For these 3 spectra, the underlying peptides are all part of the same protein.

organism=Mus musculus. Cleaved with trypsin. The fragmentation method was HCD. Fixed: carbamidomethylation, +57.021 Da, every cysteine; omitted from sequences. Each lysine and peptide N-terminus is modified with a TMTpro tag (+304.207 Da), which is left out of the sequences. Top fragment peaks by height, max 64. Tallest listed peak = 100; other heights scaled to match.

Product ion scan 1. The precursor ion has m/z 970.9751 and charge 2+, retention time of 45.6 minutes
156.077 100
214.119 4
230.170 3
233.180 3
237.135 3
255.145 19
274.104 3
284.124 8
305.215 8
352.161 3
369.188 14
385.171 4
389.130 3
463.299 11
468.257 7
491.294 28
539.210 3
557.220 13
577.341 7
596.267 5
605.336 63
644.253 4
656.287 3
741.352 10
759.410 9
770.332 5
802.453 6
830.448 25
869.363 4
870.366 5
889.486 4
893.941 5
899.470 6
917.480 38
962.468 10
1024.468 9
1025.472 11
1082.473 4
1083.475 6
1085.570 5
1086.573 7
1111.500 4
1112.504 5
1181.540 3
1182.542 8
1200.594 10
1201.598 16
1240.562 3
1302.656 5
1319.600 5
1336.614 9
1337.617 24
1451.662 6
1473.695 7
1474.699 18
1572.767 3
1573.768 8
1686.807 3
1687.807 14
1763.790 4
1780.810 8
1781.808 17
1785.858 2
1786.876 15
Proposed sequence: WNPGASPADTGDVNVH (0.99)
Peak labels: 156.077 y1; 214.119 internal VN; 237.135 y2-18; 255.145 y2; 274.104 internal DTG; 284.124 internal PAD; 305.215 tag ion; 352.161 y3-17; 369.188 y3; 385.171 internal PADT; 389.130 internal DTGD; 463.299 a1; 468.257 y4; 491.294 b1; 557.220 internal PADTGD; 577.341 a2; 605.336 b2; 741.352 y7; 759.410 b4; 802.453 a5; 830.448 b5; 889.486 a6; 899.470 b6-18; 917.480 b6; 962.468 precursor-17^2+; 1024.468 y10; 1025.472 y10 isotope; 1085.570 b8; 1086.573 b8 isotope; 1111.500 y11; 1112.504 y11 isotope; 1182.542 y12; 1200.594 b9; 1336.614 y14; 1473.695 b12; 1572.767 b13; 1686.807 b14; 1785.858 b15

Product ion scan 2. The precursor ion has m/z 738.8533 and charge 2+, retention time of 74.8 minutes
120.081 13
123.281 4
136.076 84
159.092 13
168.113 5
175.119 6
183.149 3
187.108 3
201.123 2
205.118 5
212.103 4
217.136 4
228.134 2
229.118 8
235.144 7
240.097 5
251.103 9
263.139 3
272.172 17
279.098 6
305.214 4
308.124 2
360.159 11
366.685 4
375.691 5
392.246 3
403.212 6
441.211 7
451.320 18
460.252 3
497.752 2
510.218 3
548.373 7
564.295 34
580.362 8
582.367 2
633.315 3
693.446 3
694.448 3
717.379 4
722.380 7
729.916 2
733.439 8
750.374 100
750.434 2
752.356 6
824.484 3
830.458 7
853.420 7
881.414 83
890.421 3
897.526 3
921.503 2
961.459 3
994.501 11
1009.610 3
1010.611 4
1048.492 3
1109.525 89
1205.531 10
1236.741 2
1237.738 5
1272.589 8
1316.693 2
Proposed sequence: SGDWMIDYVS (0.99)
Peak labels: 136.076 Y immonium; 159.092 W immonium; 187.108 y2-18; 201.123 internal ID-28; 205.118 y2; 229.118 internal ID; 235.144 internal YV-28; 251.103 internal DY-28; 263.139 internal YV; 279.098 internal DY; 305.214 tag ion; 360.159 internal MID; 392.246 b1; 564.295 b3; 722.380 a4; 750.374 b4; 853.420 a5; 881.414 b5; 994.501 b6; 1109.525 b7; 1272.589 b8

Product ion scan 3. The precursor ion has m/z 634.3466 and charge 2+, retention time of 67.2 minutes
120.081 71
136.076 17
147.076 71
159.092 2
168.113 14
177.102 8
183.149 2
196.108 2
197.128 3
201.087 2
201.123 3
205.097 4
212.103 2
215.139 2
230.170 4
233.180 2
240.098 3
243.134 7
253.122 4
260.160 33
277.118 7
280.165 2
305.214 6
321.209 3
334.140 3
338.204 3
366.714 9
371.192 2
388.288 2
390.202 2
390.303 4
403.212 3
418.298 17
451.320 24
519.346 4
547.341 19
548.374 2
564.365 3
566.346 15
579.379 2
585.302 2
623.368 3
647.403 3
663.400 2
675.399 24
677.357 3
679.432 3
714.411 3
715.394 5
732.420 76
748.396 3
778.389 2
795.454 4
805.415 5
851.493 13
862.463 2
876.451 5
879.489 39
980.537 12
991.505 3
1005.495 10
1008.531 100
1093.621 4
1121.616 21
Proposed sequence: LEQGFELQ (0.99)
Peak labels: 120.081 F immonium; 147.076 y1; 177.102 internal GF-28; 205.097 internal GF; 243.134 y2-17; 260.160 y2; 277.118 internal FE; 305.214 tag ion; 334.140 internal GFE; 371.192 y3-18; 390.202 internal FEL; 390.303 a1; 418.298 b1; 519.346 a2; 547.341 b2; 647.403 a3; 675.399 b3; 714.411 b4-18; 715.394 b4-17; 732.420 b4; 851.493 a5; 862.463 b5-17; 879.489 b5; 980.537 a6; 991.505 b6-17; 1008.531 b6; 1093.621 a7; 1121.616 b7

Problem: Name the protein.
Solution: Glycogen debranching enzyme (Agl, F8VPN4).